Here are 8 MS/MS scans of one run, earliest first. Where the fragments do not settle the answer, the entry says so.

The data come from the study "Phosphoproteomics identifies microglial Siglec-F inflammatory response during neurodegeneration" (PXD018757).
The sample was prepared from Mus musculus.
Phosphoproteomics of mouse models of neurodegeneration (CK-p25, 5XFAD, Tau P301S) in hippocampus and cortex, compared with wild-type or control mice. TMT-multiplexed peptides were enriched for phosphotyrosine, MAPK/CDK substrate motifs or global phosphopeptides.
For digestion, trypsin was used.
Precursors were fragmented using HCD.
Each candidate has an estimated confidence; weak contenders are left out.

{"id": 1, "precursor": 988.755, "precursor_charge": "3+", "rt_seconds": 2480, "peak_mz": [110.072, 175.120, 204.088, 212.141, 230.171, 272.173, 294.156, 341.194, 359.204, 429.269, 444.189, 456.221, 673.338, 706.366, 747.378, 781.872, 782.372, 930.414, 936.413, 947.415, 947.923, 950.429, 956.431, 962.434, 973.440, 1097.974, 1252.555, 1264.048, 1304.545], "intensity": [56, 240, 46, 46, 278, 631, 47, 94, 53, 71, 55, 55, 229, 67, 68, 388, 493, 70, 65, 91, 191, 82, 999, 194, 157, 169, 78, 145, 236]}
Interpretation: [+229.1629]-AQEDGQDSEDGPRGGSSEELHDS[+79.9663]PR
Match confidence: 0.90
PTMs: a TMT 6/10/11-plex tag on the N-terminus and phosphorylation on S23
Formula: C111[13C]4H180N36[15N]O53P
Theoretical neutral mass: 2963.2369 Da
Matched intensity: 62%
Cleavages seen: 6 of 24
Peak identities: {"175.120": "y1", "272.173": "y2", "429.269": "b2", "673.338": "b4", "973.440": "b7", "1304.545": "b10", "341.194": "y3-H3PO4", "456.221": "y4-H3PO4", "706.366": "y6-H3PO4", "1252.555": "y12-H3PO4", "781.872": "y15-H3PO4^2", "947.415": "y18-H3PO4^2", "110.072": "H immonium", "230.171": "tag ion", "782.372": "y15-H3PO4^2+i", "947.923": "y18-H3PO4^2+i"}

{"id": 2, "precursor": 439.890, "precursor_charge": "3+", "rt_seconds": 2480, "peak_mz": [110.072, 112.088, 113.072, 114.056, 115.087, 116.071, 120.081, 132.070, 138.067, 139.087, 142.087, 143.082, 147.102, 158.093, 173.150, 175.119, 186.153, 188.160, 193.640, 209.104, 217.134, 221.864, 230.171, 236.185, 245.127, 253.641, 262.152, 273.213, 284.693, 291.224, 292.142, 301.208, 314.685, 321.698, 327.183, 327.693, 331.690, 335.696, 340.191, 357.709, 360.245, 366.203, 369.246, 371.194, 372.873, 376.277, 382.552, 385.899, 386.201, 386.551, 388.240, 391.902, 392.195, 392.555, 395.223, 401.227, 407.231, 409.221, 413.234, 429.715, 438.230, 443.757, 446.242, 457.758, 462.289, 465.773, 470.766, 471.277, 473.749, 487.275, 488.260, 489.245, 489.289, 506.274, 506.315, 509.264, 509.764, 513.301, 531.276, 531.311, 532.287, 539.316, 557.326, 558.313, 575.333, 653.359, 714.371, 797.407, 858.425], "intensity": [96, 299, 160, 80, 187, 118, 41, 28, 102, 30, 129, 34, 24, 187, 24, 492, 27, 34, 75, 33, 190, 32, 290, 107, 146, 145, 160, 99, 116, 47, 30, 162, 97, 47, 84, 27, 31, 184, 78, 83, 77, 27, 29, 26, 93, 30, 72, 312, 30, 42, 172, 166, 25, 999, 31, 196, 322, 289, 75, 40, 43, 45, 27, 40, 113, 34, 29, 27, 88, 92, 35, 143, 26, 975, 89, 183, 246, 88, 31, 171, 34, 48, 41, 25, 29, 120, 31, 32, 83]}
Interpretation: [+229.1629]-ASTS[+79.9663]RPFSR
Match confidence: 0.98
PTMs: a TMT 6/10/11-plex tag on the N-terminus and phosphorylation on S4
Formula: C50[13C]4H90N16[15N]O19P
Theoretical neutral mass: 1316.6441 Da
Matched intensity: 41%
Cleavages seen: 8 of 8
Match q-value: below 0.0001
Peak identities: {"175.119": "y1", "262.152": "y2", "409.221": "y3", "506.274": "y4", "253.641": "y4^2", "331.690": "y5^2", "301.208": "b1", "388.240": "b2", "489.289": "b3", "158.093": "y1-NH3", "245.127": "y2-NH3", "392.195": "y3-NH3", "488.260": "y4-H2O", "489.245": "y4-NH3", "366.203": "y6-H3PO4^2", "471.277": "b3-H2O", "558.313": "b4-H3PO4", "357.709": "b5-H3PO4^2", "273.213": "a1", "360.245": "a2", "407.231": "parent-H3PO4^3", "112.088": "R-NH3 immonium", "120.081": "F immonium", "230.171": "tag ion"}

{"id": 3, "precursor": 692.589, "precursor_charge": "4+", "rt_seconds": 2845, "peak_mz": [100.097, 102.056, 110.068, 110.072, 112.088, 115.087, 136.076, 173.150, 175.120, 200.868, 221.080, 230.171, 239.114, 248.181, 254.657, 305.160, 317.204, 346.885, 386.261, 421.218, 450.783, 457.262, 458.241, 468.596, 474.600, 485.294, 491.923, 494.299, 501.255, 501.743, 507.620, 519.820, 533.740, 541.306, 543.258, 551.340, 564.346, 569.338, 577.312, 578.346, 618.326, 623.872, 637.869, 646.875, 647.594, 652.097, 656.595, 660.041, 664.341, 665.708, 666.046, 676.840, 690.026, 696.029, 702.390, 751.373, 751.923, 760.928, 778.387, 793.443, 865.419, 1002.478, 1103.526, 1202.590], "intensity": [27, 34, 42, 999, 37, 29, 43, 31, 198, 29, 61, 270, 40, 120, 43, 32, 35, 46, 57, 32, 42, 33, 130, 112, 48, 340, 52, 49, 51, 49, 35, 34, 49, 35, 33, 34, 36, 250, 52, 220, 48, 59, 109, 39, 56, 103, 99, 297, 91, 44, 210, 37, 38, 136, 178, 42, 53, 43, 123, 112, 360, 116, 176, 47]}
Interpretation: [+229.1629]-SPK[+229.1629]ES[+79.9663]PAHEVTHSNSGVYM[+15.9949]R
Match confidence: 0.99
PTMs: a TMT 6/10/11-plex tag on the N-terminus, a TMT 6/10/11-plex tag on K3, phosphorylation on S5 and oxidation on M19
Formula: C109[13C]8H186N31[15N]2O40PS
Theoretical neutral mass: 2766.3202 Da
Matched intensity: 62%
Cleavages seen: 8 of 19
Peak identities: {"175.120": "y1", "533.740": "y9^2", "317.204": "b1", "386.261": "b3^2", "450.783": "b4^2", "618.326": "b7^2", "458.241": "b8^3", "751.373": "b9^2", "501.255": "b9^3", "421.218": "y3-CH4SO", "577.312": "y5-CH4SO", "664.341": "y6-CH4SO", "778.387": "y7-CH4SO", "865.419": "y8-CH4SO", "1002.478": "y9-CH4SO", "501.743": "y9-CH4SO^2", "1103.526": "y10-CH4SO", "1202.590": "y11-CH4SO", "485.294": "b5-H3PO4^2", "569.338": "b7-H3PO4^2", "637.869": "b8-H3PO4^2", "702.390": "b9-H3PO4^2", "751.923": "b10-H3PO4^2", "239.114": "int TH", "102.056": "E immonium", "110.072": "H immonium", "112.088": "R-NH3 immonium", "136.076": "Y immonium", "230.171": "tag ion"}

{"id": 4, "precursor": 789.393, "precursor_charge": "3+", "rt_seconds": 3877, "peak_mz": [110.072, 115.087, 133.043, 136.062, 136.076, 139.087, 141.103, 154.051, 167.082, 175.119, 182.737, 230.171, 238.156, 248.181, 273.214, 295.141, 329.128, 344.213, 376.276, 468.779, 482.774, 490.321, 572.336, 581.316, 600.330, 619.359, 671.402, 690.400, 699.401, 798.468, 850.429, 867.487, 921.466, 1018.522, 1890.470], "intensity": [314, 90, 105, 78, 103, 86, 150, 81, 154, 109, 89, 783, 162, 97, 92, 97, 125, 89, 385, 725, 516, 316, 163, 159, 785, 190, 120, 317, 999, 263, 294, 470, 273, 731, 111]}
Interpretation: [+229.1629]-NAGQVVS[+79.9663]PQSAPAC[+57.0215]AENK[+229.1629]
Match confidence: 0.98
PTMs: a TMT 6/10/11-plex tag on the N-terminus, phosphorylation on S7, carbamidomethylation on C14 and a TMT 6/10/11-plex tag on K18
Formula: C90[13C]8H163N26[15N]2O35PS
Theoretical neutral mass: 2365.1503 Da
Matched intensity: 67%
Cleavages seen: 11 of 17
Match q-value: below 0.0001
Peak identities: {"376.276": "y1", "490.321": "y2", "619.359": "y3", "690.400": "y4", "850.429": "y5", "921.466": "y6", "1018.522": "y7", "344.213": "b1", "600.330": "b4", "699.401": "b5", "798.468": "b6", "867.487": "b7-H3PO4", "572.336": "a4", "671.402": "a5", "329.128": "int PAC[+57.0215]", "133.043": "C(cam) immonium", "230.171": "tag ion"}

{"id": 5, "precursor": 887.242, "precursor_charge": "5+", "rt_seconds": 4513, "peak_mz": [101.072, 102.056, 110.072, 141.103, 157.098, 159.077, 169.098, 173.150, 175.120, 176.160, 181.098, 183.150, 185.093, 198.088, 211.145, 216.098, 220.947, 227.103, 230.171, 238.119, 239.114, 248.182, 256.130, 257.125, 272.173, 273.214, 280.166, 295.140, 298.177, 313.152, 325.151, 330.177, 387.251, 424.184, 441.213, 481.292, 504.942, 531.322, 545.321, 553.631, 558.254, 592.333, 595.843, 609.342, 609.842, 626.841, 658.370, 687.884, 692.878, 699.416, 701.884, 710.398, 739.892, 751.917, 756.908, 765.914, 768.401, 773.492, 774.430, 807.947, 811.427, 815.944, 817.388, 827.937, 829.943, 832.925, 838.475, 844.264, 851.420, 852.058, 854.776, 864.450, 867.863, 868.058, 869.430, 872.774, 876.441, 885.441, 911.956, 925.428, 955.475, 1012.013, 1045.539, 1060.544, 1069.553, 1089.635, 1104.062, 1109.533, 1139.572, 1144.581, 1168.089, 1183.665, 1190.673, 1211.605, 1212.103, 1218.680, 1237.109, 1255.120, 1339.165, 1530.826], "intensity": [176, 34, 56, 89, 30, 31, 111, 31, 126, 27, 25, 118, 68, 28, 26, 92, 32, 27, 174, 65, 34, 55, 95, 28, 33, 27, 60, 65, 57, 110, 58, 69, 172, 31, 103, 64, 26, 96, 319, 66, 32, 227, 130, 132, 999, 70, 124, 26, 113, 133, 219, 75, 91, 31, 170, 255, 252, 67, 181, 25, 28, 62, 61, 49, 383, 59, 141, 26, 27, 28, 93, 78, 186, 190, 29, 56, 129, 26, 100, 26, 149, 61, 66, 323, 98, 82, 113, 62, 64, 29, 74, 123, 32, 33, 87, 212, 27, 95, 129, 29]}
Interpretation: [+229.1629]-K[+229.1629]ANSTQEPSQQPASSGASPLSASEGPES[+79.9663]PGSSRPSVAGLR
Match confidence: 0.90
PTMs: a TMT 6/10/11-plex tag on the N-terminus, a TMT 6/10/11-plex tag on K1 and phosphorylation on S28
Formula: C175[13C]8H302N53[15N]2O70P
Theoretical neutral mass: 4431.1709 Da
Matched intensity: 39%
Cleavages seen: 6 of 39
Peak identities: {"175.120": "y1", "699.416": "y7", "1183.665": "y12", "592.333": "y12^2", "817.388": "y16^2", "925.428": "y18^2", "1109.533": "y22^2", "626.841": "y13-H3PO4^2", "739.892": "y15-H3PO4^2", "768.401": "y16-H3PO4^2", "832.925": "y17-H3PO4^2", "876.441": "y18-H3PO4^2", "911.956": "y19-H3PO4^2", "955.475": "y20-H3PO4^2", "1012.013": "y21-H3PO4^2", "1060.544": "y22-H3PO4^2", "1104.062": "y23-H3PO4^2", "1139.572": "y24-H3PO4^2", "1168.089": "y25-H3PO4^2", "1211.605": "y26-H3PO4^2", "1255.120": "y27-H3PO4^2", "1339.165": "y29-H3PO4^2", "692.878": "b9-NH3^2", "756.908": "b10-NH3^2", "198.088": "int SGA-H2O", "216.098": "int SGA", "238.119": "int PAS-H2O", "256.130": "int PAS", "280.166": "int SPL-H2O", "295.140": "int PSQ-H2O", "298.177": "int SPL", "313.152": "int PSQ", "441.213": "int PSQQ", "101.072": "Q immonium", "102.056": "E immonium", "230.171": "tag ion", "1212.103": "y26-H3PO4^2+i"}

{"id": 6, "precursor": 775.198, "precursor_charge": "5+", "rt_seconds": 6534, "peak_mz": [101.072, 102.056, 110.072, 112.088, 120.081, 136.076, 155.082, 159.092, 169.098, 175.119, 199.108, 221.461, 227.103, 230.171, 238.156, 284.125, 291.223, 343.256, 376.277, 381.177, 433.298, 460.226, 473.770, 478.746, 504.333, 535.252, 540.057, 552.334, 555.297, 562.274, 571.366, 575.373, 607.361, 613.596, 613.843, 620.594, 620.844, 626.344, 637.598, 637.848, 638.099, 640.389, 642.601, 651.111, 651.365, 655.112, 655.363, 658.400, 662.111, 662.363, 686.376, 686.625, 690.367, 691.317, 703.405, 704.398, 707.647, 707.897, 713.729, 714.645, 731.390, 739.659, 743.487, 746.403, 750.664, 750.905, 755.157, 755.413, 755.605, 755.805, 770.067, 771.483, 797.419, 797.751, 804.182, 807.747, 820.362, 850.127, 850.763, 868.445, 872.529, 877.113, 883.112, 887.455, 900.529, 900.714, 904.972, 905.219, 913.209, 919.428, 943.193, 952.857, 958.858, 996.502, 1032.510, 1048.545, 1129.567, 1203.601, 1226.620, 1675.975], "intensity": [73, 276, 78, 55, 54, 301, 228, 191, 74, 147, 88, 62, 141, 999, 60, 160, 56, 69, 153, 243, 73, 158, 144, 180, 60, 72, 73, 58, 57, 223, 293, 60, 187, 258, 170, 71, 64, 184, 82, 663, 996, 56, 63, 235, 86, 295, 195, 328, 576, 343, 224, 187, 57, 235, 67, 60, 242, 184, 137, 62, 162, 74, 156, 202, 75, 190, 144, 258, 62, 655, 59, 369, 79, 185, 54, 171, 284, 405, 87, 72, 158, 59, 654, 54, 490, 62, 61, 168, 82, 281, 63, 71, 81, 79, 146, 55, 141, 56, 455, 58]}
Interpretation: [+229.1629]-DDK[+229.1629]EYQEY[+79.9663]LK[+229.1629]RPPESPPIVEEWNSR
Match confidence: 0.50
Competing matches: [+229.1629]-DDK[+229.1629]EYQEYLK[+229.1629]RPPES[+79.9663]PPIVEEWNSR (prob. 0.25); [+229.1629]-DDK[+229.1629]EY[+79.9663]QEYLK[+229.1629]RPPESPPIVEEWNSR (prob. 0.15)
Peak identities under the best match: {"175.119": "y1", "562.274": "y4", "691.317": "y5", "820.362": "y6", "919.428": "y7", "1032.510": "y8", "1129.567": "y9", "1226.620": "y10", "460.226": "b2", "473.770": "b4^2", "555.297": "b5^2", "755.605": "parent-H3PO4^5", "101.072": "Q immonium", "102.056": "E immonium", "112.088": "R-NH3 immonium", "136.076": "Y immonium", "159.092": "W immonium", "230.171": "tag ion"}

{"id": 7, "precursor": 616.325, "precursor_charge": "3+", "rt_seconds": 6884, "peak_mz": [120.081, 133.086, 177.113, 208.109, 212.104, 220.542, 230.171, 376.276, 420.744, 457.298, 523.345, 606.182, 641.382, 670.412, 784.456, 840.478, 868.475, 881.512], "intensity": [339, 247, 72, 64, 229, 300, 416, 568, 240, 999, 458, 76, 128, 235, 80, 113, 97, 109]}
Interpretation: [+229.1629]-LNPSASS[+79.9663]PNFFK[+229.1629]
Match confidence: 0.70
Competing matches: [+229.1629]-LNPSAS[+79.9663]SPNFFK[+229.1629] (prob. 0.25)
Peak identities under the best match: {"376.276": "y1", "523.345": "y2", "670.412": "y3", "784.456": "y4", "881.512": "y5", "457.298": "b2", "641.382": "b4", "868.475": "b7-H3PO4", "212.104": "int NP", "120.081": "F immonium", "230.171": "tag ion"}

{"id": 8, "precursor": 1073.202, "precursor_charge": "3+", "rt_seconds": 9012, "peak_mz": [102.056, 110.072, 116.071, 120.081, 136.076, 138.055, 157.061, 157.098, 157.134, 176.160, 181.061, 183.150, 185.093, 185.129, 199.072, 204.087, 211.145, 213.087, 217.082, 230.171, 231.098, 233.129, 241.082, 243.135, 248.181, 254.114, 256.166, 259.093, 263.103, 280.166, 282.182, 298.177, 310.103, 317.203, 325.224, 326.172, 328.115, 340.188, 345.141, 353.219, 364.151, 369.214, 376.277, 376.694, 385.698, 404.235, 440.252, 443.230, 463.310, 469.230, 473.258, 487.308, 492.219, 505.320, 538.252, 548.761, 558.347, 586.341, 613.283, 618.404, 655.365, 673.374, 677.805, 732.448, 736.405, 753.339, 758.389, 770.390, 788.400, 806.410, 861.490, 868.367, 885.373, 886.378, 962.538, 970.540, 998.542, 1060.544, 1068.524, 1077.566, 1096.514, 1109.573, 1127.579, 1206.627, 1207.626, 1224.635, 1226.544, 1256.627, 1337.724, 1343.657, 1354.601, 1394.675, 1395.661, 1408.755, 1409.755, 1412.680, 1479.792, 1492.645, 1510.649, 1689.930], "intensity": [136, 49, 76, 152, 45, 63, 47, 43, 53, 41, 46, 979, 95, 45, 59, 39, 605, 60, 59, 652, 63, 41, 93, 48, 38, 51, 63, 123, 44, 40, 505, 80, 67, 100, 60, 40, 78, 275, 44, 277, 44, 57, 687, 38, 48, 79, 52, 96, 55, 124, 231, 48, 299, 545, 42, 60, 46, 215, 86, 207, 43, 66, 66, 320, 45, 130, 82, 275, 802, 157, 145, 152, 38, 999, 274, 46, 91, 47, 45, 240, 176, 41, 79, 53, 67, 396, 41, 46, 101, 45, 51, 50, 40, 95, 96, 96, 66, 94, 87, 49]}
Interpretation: [+229.1629]-SSS[+79.9663]LSDPLEESSPIAAIFDTENLEK[+229.1629]
Match confidence: 0.95
PTMs: a TMT 6/10/11-plex tag on the N-terminus, phosphorylation on S3 and a TMT 6/10/11-plex tag on K25
Formula: C131[13C]8H224N29[15N]2O53P
Theoretical neutral mass: 3216.5732 Da
Matched intensity: 82%
Cleavages seen: 17 of 24
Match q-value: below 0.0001
Peak identities: {"376.277": "y1", "505.320": "y2", "618.404": "y3", "732.448": "y4", "861.490": "y5", "962.538": "y6", "1077.566": "y7", "1224.635": "y8", "1337.724": "y9", "1408.755": "y10", "1479.792": "y11", "1689.930": "y13", "317.203": "b1", "404.235": "b2", "886.378": "b6", "1096.514": "b8", "1354.601": "b10", "487.308": "y2-H2O", "1060.544": "y7-NH3", "1206.627": "y8-H2O", "1109.573": "y18-NH3^2", "473.258": "b3-H3PO4", "586.341": "b4-H3PO4", "673.374": "b5-H3PO4", "753.339": "b5-H2O", "788.400": "b6-H3PO4", "868.367": "b6-H2O", "998.542": "b8-H3PO4", "1127.579": "b9-H3PO4", "1256.627": "b10-H3PO4", "1343.657": "b11-H3PO4", "1510.649": "b12-H2O", "1068.524": "a8", "157.098": "int SP-CO", "157.134": "int IA-CO", "183.150": "int PL-CO", "185.093": "int SP", "185.129": "int IA", "199.072": "int ES-H2O", "211.145": "int PL", "213.087": "int DP", "217.082": "int ES", "231.098": "int TE", "241.082": "int EE-H2O", "243.135": "int LE", "256.166": "int IAA", "259.093": "int EE", "263.103": "int FD", "280.166": "int SPI-H2O", "282.182": "int PIA", "298.177": "int SPI", "326.172": "int DPL", "340.188": "int PLE", "345.141": "int TEN", "353.219": "int PIAA", "364.151": "int FDT", "369.214": "int SPIA", "469.230": "int PLEE", "102.056": "E immonium", "120.081": "F immonium", "230.171": "tag ion", "1207.626": "y8-H2O+i", "1409.755": "y10+i"}